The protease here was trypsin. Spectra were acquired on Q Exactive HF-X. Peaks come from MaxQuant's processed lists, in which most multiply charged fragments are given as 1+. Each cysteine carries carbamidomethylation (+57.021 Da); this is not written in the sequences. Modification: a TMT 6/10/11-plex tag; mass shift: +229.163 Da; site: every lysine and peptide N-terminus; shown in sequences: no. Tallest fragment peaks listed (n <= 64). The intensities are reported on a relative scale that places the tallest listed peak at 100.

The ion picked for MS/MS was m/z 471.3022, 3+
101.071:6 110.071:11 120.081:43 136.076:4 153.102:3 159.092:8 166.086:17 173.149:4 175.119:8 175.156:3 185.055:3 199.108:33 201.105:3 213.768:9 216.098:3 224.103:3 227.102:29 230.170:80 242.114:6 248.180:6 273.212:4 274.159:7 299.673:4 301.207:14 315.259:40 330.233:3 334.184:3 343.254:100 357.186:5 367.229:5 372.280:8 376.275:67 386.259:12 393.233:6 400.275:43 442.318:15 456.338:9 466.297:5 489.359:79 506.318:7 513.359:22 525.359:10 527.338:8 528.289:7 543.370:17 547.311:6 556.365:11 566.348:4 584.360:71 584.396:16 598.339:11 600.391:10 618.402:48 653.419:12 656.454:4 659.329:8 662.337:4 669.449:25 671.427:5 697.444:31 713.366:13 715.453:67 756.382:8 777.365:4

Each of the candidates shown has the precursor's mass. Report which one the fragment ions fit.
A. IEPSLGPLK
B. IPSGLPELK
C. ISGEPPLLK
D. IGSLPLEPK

Select B (IPSGLPELK).

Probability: 99%
Ions assigned:
b1: 343.254
intact tag: 230.170
y2: 489.359
b4: 584.360
y4: 715.453
y1: 376.275
y3: 618.402
a1: 315.259
internal PE-28: 199.108
b5: 697.444
internal PE: 227.102
a5: 669.449
a4: 556.365
y3-18: 600.391
b3: 527.338
internal PSG: 242.114
b4-18: 566.348
internal PSG-18: 224.103